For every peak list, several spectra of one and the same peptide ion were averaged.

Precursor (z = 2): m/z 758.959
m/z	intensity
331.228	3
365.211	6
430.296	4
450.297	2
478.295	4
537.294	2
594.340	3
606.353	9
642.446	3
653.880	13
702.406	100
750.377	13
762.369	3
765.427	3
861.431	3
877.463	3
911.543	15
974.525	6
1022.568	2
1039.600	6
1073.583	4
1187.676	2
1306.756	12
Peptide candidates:
* IPPGIQPGDVIVLAK: 0.99
PTMs: none | Theoretical neutral mass: 1515.9025 Da | Matched intensity: 84% | Cleavages seen: 9 of 14
Fragment ions:
y3	331.23
b4	365.21
y4	430.30
a5	450.30
b5	478.30
b6	606.35
y6	642.45
y13++	653.88
y14++	702.41
y9	911.54
b10	974.53
y10-NH3	1022.57
y10	1039.60
y13	1306.76

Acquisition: Sample from Zea mays. Peptide fragmentation: CID.